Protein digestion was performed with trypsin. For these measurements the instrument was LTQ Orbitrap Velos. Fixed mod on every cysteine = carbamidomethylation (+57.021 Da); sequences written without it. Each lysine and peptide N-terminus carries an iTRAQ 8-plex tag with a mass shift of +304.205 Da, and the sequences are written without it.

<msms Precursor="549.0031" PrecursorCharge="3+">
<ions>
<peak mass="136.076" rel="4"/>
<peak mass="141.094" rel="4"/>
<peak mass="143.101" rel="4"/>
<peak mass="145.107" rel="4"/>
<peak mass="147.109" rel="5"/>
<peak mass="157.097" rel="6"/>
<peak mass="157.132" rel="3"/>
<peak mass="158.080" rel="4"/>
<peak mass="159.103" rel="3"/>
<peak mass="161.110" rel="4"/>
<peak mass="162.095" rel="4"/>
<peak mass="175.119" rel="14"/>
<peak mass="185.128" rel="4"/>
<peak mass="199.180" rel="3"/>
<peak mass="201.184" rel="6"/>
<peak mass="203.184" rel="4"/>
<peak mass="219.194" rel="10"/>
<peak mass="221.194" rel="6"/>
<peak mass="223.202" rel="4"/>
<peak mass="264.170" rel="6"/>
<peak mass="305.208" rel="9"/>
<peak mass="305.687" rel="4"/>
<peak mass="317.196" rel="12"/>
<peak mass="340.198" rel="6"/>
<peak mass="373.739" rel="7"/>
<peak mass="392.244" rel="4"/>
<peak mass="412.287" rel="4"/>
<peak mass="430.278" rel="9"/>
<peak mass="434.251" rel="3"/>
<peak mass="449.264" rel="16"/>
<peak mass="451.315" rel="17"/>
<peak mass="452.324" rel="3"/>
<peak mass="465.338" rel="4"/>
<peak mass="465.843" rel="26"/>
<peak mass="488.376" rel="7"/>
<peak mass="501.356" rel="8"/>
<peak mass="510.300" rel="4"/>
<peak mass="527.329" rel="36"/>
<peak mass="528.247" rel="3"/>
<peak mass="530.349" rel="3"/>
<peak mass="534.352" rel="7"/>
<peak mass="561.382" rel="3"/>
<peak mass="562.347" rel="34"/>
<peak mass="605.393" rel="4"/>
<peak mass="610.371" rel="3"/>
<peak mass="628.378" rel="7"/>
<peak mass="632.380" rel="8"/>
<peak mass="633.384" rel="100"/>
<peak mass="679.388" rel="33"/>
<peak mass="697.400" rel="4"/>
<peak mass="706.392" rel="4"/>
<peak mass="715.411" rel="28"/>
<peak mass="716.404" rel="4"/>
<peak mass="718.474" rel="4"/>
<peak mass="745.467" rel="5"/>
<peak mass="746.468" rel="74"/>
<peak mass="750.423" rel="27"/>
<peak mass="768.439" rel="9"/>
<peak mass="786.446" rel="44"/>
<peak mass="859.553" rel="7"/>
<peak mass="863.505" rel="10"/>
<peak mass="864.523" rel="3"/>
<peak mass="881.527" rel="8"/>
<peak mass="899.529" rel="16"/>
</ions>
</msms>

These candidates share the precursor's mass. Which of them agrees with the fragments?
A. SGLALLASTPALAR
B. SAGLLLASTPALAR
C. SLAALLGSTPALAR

Answer A: SGLALLASTPALAR. Count of matched b and y ions: 14 for A, 12 for B and 7 for C.

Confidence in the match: 0.99
Peak assignments:
internal LA-CO 157.132
y1+ 175.119
internal LA 185.128
y5++ 264.170
y6-H2O++ 305.687
b1+ 392.244
y4+ 430.278
b2+ 449.264
y5-NH3+ 510.300
y5+ 527.329
a3+ 534.352
b3+ 562.347
a4+ 605.393
y6-H2O+ 610.371
y6+ 628.378
b4+ 633.384
y7-H2O+ 697.400
y7+ 715.411
a5+ 718.474
b5+ 746.468
y8-H2O+ 768.439
y8+ 786.446
b6+ 859.553
y9-H2O+ 881.527
y9+ 899.529